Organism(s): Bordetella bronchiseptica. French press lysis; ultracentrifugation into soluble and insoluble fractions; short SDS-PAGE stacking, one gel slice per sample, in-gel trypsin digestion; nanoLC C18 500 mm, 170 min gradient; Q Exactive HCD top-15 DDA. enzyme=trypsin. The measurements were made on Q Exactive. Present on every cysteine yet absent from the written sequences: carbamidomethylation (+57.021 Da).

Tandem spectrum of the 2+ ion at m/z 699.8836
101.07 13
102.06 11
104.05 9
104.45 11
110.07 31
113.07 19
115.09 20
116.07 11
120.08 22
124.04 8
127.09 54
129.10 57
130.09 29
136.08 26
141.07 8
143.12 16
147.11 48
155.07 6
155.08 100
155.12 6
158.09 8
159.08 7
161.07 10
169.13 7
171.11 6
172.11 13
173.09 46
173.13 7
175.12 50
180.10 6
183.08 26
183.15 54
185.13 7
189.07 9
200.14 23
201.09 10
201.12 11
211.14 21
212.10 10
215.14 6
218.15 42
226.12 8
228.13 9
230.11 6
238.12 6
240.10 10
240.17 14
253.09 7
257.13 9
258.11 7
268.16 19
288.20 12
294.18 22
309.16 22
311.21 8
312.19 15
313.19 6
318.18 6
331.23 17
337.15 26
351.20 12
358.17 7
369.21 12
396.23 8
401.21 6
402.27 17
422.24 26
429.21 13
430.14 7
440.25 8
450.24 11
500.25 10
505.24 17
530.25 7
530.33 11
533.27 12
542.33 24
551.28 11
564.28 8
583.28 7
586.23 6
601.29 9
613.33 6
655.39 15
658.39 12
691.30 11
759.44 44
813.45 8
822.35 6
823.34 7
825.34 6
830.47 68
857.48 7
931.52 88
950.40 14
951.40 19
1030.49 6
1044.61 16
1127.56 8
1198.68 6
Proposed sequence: EAGPLTATQQAIAK
Estimated confidence: 99%
Modified residues: none; Chemical formula: C60H103N17O21; Theoretical neutral mass: 1397.7514 Da; Precursor error: +0.9 ppm; Intensity explained: 45%; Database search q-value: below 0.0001; Protein's organism: Bordetella bronchiseptica; Neutral mass: 1397.753 Da; Residues the ladder does not order: E1-A2
Peaks accounted for: 101.07: Q immonium; 102.06: a1; 129.10: y1-H2O; 130.09: y1-NH3; 147.11: y1; 173.09: a2; 183.08: b2-H2O; 200.14: y2-H2O; 201.09: b2; 201.12: y2-NH3; 218.15: y2; 226.12: internal AGP; 230.11: a3; 240.10: b3-H2O; 258.11: b3; 268.16: internal GPL; 294.18: internal PLT-H2O; 312.19: internal PLT; 313.19: internal QAI; 331.23: y3; 337.15: b4-H2O; 358.17: internal TQQ; 369.21: internal GPLT; 402.27: y4; 429.21: internal ATQQ; 450.24: b5-H2O; 530.33: y5; 551.28: b6-H2O; 658.39: y6; 759.44: y7; 813.45: y8-NH3; 830.47: y8; 931.52: y9; 1044.61: y10; 1198.68: y12
Likely also present: GMGSLGAMADGSADR (2+, m/z 698.30): 175.12: y1; 189.07: b2; 505.24: y5; 691.30: y7; 822.35: y8; 950.40: y10